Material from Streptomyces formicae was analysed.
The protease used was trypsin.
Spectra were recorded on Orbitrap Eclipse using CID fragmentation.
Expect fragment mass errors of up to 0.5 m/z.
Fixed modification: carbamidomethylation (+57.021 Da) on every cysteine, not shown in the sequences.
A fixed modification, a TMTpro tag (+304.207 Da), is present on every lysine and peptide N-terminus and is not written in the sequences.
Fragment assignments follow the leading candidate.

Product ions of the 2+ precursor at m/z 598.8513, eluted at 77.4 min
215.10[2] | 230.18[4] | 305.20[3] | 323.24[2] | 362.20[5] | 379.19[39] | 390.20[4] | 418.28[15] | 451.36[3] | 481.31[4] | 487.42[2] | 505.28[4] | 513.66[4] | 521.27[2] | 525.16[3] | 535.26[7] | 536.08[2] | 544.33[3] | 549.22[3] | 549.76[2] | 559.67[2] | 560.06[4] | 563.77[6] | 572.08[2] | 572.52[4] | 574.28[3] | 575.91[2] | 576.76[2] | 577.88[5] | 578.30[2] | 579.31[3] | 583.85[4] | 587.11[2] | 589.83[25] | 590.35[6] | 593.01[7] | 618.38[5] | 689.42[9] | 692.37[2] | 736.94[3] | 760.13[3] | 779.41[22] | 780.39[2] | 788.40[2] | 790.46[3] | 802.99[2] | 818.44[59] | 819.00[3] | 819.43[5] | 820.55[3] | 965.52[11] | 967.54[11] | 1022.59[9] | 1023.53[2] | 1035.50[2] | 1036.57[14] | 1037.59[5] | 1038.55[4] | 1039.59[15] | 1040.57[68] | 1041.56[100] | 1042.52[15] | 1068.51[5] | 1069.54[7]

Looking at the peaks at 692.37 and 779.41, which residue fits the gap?
That is a gap of 87.04, so it matches serine (S) (residue mass 87.03).

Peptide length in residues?
Residue count: 8.

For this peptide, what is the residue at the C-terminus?
Arginine, R.

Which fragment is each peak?
379.19 = y3; 579.31 = y5; 692.37 = y6; 779.41 = y7; 418.28 = b1; 505.28 = b2; 618.38 = b3; 689.42 = b4; 818.44 = b5; 965.52 = b6; 1022.59 = b7; 215.10 = y2-NH3; 362.20 = y3-NH3; 790.46 = a5; 589.83 = p-H2O++; 780.39 = y7 13C; 1023.53 = b7 13C

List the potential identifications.
1. LSLAEFGR (prob. 99%)

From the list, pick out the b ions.
b1, b2, b3, b4, b5, b6 and b7.

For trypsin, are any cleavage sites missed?
None present.

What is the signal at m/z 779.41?
The ion at m/z 779.41 is y7, corresponding to the last 7 residues (SLAEFGR), charge 1+.

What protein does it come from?
Adenosylhomocysteinase (ahcY, A0A291Q9P7), residues 14 to 21.